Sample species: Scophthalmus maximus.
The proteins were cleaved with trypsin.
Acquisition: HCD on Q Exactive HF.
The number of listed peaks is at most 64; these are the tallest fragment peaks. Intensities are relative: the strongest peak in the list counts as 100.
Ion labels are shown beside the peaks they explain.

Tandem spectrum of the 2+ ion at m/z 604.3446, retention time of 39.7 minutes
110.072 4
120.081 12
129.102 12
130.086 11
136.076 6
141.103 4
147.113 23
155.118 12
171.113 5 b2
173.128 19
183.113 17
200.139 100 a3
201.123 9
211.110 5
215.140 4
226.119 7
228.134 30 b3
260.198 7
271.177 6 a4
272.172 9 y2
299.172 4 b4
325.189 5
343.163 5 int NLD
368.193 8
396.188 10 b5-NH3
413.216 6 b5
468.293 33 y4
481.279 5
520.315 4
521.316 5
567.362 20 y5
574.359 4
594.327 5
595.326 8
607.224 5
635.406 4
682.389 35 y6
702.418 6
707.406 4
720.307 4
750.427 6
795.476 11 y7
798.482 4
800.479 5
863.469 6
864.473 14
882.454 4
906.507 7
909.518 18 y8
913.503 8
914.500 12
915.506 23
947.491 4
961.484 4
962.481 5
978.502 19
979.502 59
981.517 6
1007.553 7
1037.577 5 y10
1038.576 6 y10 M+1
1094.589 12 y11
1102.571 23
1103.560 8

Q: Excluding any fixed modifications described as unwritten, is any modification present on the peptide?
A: No reportable modification.

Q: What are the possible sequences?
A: LGGANLDVPVPR
Estimated confidence: 0.99

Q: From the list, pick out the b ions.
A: b2, b3, b4 and b5.

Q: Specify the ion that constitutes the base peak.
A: You are looking at a3 at m/z 200.139, which corresponds to the first 3 residues (LGG), charge 1+, minus CO.

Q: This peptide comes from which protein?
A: K Homology domain-containing protein (LOC118313842, A0A8D3DH57), residues 253 to 264; it is shared, with other genes numbering 1.

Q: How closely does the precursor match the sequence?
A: theoretical_mz=604.3433; error=+2.1 ppm.